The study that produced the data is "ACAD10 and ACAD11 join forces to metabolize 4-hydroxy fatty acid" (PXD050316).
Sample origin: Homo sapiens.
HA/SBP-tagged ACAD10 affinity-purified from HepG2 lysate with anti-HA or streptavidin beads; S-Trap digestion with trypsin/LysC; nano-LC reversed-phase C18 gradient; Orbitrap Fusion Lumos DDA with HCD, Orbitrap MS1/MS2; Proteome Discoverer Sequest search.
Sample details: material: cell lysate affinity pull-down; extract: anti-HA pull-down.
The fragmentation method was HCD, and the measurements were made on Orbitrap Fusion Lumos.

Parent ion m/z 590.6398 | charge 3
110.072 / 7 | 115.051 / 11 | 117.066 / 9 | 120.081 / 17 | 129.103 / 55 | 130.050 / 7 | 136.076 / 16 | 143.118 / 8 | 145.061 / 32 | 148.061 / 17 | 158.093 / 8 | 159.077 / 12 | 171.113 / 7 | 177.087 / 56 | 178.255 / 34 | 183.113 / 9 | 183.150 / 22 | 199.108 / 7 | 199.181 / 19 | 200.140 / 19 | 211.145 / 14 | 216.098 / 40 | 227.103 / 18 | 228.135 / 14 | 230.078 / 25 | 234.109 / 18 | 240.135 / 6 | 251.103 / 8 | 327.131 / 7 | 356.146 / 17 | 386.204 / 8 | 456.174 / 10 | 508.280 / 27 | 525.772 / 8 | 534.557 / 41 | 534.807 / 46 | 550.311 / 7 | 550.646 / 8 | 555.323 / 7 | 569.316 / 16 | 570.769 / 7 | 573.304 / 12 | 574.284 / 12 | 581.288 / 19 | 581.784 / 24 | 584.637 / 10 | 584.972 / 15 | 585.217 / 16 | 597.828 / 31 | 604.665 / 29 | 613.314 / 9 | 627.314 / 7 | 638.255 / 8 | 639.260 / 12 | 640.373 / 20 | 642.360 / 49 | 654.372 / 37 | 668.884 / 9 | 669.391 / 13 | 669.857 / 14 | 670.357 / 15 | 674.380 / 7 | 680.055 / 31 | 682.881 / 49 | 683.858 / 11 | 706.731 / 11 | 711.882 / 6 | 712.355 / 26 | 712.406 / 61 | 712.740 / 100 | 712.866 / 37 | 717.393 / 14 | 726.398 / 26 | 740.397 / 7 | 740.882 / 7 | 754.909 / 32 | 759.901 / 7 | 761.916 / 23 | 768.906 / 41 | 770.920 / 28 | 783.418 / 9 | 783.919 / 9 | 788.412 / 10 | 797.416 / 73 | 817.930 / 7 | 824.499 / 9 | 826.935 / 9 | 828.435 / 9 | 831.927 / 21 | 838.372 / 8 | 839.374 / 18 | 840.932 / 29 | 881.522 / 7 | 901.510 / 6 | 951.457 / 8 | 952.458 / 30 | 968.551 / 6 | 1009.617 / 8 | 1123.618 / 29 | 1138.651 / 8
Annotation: 797.416 b16 2+; 177.087 y2; 768.906 b15 2+; 216.098 y3-H2O; 840.932 b17 2+; 770.920 y15 2+; 230.078 b3; 761.916 y15-H2O 2+; 831.927 b17-H2O 2+; 234.109 y3; 356.146 int PEE; 585.217 b6; 584.972 precursor-H2O 3+ M+1; 228.135 int GLG; 159.077 y2-H2O; 115.051 b2; 683.858 b13 2+; 456.174 b5; 788.412 b16-H2O 2+; 584.637 precursor-H2O 3+; 828.435 y16 2+; 386.204 y5-H2O; 759.901 b15-H2O 2+; 327.131 b4; 627.314 b12 2+; 570.769 b11 2+; 901.510 y9
Peptide: GGDPEEKGVDRLLGLGSA, probability 99%
PTMs: none
Molecular formula: C74H124N22O28
Mass error: +1.1 ppm
Intensity explained: 28%
Backbone bonds with an ion: 12 of 17
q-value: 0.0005
From protein: Multiple myeloma tumor-associated protein 2 (MMTAG2, Q9BU76)
Taxon: Homo sapiens
Measured neutral mass: 1768.898 Da
Termini: one end was not made by the enzyme
Residues the ladder does not order: K7-V9, D10-R11, G14-L15